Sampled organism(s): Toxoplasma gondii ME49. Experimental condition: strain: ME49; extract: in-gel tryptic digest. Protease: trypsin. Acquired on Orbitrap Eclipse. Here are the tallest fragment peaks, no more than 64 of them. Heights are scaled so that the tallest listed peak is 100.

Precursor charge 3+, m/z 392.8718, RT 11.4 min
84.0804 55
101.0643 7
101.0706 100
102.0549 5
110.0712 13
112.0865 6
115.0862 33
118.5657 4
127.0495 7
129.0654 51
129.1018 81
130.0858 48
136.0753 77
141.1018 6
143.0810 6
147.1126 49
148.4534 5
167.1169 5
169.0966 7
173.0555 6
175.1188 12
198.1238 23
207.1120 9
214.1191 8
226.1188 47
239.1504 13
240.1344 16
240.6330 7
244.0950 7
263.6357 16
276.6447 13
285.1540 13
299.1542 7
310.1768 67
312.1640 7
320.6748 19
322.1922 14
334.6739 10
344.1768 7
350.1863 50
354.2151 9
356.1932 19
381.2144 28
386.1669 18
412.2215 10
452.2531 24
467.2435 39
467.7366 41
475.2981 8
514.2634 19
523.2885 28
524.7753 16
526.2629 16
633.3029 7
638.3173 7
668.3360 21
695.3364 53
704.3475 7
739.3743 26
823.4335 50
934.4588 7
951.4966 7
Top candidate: GAPQKGDAAAYK
Reliability: 0.99
Mods: none | Molecular formula: C51H81N15O17 | Error: +0.1 ppm | Share of listed intensity explained: 76% | Bonds covered: 10 of 11 | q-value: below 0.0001 | Stretches of unproven order: G1-A2
Annotated peaks:
84.0804 55 K-NH3 immonium
101.0643 7 n/a
101.0706 100 a2
102.0549 5 n/a
110.0712 13 n/a
112.0865 6 n/a
115.0862 33 int AA-CO
118.5657 4 n/a
127.0495 7 n/a
129.0654 51 b2
129.1018 81 y1-H2O
130.0858 48 y1-NH3
136.0753 77 Y immonium
141.1018 6 int AP-CO
143.0810 6 int AA
147.1126 49 y1
148.4534 5 n/a
167.1169 5 n/a
169.0966 7 int AP
173.0555 6 int GD
175.1188 12 n/a
198.1238 23 a3
207.1120 9 n/a
214.1191 8 int AAA
226.1188 47 b3
239.1504 13 n/a
240.1344 16 n/a
240.6330 7 n/a
244.0950 7 int GDA
263.6357 16 n/a
276.6447 13 n/a
285.1540 13 n/a
299.1542 7 n/a
310.1768 67 y2
312.1640 7 n/a
320.6748 19 n/a
322.1922 14 n/a
334.6739 10 n/a
344.1768 7 n/a
350.1863 50 y10+++
354.2151 9 int PQK
356.1932 19 n/a
381.2144 28 y3
386.1669 18 n/a
412.2215 10 y8++
452.2531 24 y4
467.2435 39 y9-H2O++
467.7366 41 y9-NH3++
475.2981 8 n/a
514.2634 19 n/a
523.2885 28 y5
524.7753 16 y10++
526.2629 16 int PQKGD
633.3029 7 n/a
638.3173 7 y6
668.3360 21 n/a
695.3364 53 y7
704.3475 7 n/a
739.3743 26 n/a
823.4335 50 y8
934.4588 7 y9-NH3
951.4966 7 y9